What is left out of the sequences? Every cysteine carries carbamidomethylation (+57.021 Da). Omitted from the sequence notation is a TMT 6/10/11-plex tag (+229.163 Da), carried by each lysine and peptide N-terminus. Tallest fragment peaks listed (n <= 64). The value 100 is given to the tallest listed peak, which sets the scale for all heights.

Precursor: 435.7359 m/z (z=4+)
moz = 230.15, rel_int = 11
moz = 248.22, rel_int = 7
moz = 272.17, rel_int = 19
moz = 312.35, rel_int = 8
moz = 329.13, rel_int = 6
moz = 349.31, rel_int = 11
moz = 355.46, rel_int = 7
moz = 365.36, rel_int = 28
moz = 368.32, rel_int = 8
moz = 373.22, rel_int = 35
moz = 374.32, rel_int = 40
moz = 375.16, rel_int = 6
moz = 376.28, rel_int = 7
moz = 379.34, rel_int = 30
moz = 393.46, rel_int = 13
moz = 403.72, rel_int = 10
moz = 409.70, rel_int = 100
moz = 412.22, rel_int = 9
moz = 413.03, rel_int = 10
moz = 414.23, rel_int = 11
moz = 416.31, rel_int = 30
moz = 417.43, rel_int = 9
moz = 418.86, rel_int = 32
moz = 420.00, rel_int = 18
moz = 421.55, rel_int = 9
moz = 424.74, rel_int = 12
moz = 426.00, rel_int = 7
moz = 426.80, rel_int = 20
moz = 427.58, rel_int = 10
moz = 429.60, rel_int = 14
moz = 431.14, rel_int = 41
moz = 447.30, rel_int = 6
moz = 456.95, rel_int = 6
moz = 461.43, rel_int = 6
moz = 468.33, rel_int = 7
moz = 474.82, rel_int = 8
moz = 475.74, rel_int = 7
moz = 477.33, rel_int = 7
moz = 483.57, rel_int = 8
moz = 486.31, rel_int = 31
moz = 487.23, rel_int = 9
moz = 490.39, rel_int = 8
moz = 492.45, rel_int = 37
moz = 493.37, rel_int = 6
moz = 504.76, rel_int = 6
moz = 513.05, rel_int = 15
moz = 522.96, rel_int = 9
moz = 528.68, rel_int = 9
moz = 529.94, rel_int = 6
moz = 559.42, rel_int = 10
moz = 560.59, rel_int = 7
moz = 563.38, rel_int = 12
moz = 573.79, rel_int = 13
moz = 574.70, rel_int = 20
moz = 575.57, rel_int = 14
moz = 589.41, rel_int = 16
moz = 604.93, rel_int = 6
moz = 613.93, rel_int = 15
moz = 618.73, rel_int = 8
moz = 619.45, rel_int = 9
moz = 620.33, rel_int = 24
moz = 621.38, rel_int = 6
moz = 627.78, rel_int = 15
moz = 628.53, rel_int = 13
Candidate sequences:
1) SVFGHICSHLTPR (99%)
PTMs: only the fixed ones
Chemical formula: C74[13C]4H123N22[15N]O20S
Calculated monoisotopic mass: 1738.9140 Da
Precursor error: +0.3 ppm
Bond coverage: 8 of 12
Protein match: Myb-binding protein 1A (MYBBP1A, Q9BQG0)
Protein positions: 672-684
Species: Homo sapiens
Observed mass: 1738.914 Da
Residues whose order the peaks leave open: S1-V2, I6-S8, P12-R13
Peak identities:
m/z 272.17: y2
m/z 373.22: y3
m/z 374.32: y9^3
m/z 379.34: b5^2
m/z 416.31: b2
m/z 417.43: b2+i
m/z 418.86: b9^3
m/z 468.33: y4-H2O
m/z 486.31: y4
m/z 487.23: y4+i
m/z 492.45: y8^2
m/z 559.42: b8^2
m/z 563.38: b3
m/z 589.41: y10^2
m/z 620.33: b4
m/z 621.38: b4+i
m/z 627.78: b9^2

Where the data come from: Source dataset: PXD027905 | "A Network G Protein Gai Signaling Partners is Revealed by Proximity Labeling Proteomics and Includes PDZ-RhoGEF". Sample: Homo sapiens. Digestion protease: trypsin. Tandem mass spectra were obtained on Orbitrap Fusion by means of CID fragmentation. MS2 resolution: low (0.5 m/z tolerance).